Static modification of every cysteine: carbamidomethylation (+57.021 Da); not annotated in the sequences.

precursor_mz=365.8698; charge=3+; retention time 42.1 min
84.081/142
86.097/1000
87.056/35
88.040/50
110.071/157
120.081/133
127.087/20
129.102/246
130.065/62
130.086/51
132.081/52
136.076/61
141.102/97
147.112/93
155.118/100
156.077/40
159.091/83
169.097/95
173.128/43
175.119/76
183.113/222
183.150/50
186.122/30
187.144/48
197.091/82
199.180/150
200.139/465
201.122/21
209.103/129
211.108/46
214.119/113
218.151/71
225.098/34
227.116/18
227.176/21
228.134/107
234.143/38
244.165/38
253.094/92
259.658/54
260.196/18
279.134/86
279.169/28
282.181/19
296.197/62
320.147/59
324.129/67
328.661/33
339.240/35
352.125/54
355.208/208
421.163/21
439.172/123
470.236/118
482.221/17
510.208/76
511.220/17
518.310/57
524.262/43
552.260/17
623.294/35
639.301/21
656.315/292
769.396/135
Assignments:
y1 +K	147.112
y2 +A	218.151
y3 +H	355.208
y4 +D	470.236
y5 +W	656.315
y5++	328.661
y6 +I	769.396
b2 +VN	214.119
y1-H2O	129.102
y1-NH3	130.086
y2-H2O	200.139
y2-NH3	201.122
y5-NH3++	320.147
b2-NH3	197.091
a2	186.122
II-CO internal	199.180
HA internal	209.103
DH-CO internal	225.098
II internal	227.176
NI internal	228.134
DH internal	253.094
DHA internal	324.129
WDH internal	439.172
WDHA internal	510.208
IWDH internal	552.260
Imm-K-NH3	84.081
Imm-L/I	86.097
Imm-N	87.056
Imm-D	88.040
Imm-H	110.071
Imm-W	159.091
Call: VNIIWDHAK (confidence 99%)
Mods: none
Chemical formula: C51H78N14O13
Theoretical neutral mass: 1094.5873 Da
Precursor error: +0.3 ppm
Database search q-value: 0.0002
Taxon: Dreissena polymorpha
Neutral mass: 1094.588 Da
Residues whose order the peaks leave open: V1-N2

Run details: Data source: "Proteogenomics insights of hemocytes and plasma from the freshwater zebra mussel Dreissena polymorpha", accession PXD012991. Sample origin: Dreissena polymorpha. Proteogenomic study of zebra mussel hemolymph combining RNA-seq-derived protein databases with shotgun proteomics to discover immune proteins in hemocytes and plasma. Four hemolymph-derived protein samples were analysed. Peptides were generated by digestion with trypsin. Recorded on Q Exactive.